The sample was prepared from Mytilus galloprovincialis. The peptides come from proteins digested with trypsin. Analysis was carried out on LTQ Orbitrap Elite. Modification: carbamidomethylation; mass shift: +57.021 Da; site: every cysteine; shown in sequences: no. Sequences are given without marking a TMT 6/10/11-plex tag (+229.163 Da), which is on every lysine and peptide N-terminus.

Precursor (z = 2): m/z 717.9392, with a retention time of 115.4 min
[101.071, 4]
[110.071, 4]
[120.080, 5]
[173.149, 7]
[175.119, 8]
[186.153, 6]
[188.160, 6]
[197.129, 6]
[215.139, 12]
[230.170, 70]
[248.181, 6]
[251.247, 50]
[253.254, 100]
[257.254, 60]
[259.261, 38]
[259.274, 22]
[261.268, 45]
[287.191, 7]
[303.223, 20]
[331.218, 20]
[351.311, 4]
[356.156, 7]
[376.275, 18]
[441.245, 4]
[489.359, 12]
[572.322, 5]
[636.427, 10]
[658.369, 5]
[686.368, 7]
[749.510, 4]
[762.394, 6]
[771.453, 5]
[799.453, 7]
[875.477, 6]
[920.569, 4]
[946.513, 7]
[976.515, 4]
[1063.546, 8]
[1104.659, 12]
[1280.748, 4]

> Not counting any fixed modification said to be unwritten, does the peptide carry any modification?
No modifications to list.

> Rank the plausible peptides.
TPSGNLFIK
Est. probability: 99%

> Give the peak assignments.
{"120.080": "imm F", "230.170": "intact tag", "303.223": "a1", "331.218": "b1", "356.156": "int. PSGN", "376.275": "y1", "489.359": "y2", "572.322": "b4", "636.427": "y3", "658.369": "a5", "686.368": "b5", "749.510": "y4", "771.453": "a6", "799.453": "b6", "920.569": "y6", "946.513": "b7", "1104.659": "y8"}

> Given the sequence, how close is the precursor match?
The error is -0.7 ppm relative to the theoretical m/z of 717.9397.

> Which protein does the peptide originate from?
DNA polymerase (MGAL_10B060659, A0A8B6BZI3), residues 253 to 261.

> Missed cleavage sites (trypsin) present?
There are none.